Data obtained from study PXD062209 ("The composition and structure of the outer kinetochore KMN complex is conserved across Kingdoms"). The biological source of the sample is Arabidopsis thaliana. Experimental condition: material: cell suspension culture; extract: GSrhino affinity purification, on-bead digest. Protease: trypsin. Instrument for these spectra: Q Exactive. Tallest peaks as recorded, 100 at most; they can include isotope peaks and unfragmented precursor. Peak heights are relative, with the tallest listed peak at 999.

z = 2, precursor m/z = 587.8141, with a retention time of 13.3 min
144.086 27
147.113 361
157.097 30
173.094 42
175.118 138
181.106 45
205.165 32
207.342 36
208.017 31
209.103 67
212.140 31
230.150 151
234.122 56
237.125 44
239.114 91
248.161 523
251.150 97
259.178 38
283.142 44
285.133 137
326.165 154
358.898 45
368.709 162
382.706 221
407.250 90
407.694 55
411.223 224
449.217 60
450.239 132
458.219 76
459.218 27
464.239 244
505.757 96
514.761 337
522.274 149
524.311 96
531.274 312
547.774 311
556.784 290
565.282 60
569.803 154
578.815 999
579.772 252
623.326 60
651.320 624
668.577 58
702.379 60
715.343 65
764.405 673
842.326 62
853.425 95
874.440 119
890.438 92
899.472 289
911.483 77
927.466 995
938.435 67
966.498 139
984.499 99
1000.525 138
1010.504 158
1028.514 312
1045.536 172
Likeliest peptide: IHRDEIYTK (confidence 0.99)
Elemental formula: C52H83N15O16; Precursor mass error: -0.5 ppm; Share of listed intensity explained: 67%; Bonds covered: 8 of 8; Measured neutral mass: 1173.614 Da
Annotated peaks: y1 at 147.11; y2-18 at 230.15; y2 at 248.16; b2 at 251.15; b5^2+ at 326.17; b6^2+ at 382.71; b3 at 407.25; y3 at 411.22; b7^2+ at 464.24; b8-18^2+ at 505.76; b8^2+ at 514.76; b4 at 522.27; y4 at 524.31; y8^2+ at 531.27; p-18^2+ at 578.82; a5 at 623.33; b5 at 651.32; b6 at 764.41; a7 at 899.47; b7 at 927.47; a8 at 1000.53; b8-18 at 1010.50; b8 at 1028.51